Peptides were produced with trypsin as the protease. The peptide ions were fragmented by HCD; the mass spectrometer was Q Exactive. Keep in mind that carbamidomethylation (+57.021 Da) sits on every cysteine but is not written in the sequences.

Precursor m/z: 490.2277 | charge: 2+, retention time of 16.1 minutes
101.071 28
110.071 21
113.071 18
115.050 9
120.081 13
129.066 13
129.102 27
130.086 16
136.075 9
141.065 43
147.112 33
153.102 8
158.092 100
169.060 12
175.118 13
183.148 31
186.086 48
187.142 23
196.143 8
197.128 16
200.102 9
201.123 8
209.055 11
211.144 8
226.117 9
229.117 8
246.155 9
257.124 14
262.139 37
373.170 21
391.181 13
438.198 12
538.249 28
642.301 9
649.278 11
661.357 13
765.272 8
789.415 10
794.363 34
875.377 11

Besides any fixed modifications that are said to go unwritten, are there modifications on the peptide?
None to report.

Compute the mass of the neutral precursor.
By the relation M = (m/z − 1.00728) × 2, M is 978.441 Da.

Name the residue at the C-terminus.
Lysine (K)

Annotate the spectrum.
y1 +K = 147.112; y2 +D = 262.139; y3 +E = 391.181; y4 +F = 538.249; y7 +GAQ = 794.363; b2 +NA = 186.086; y1-H2O = 129.102; y1-NH3 = 130.086; y3-H2O = 373.170; y5-NH3 = 649.278; b2-NH3 = 169.060; a2 = 158.092; int. AG = 129.066; int. AQ = 200.102; int. GAQ = 257.124; imm(Q) = 101.071; imm(F) = 120.081

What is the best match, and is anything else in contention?
NAGAQFEDK
Confidence: near certain, 99%

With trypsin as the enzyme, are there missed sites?
Missed cleavages: none.

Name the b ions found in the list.
b2.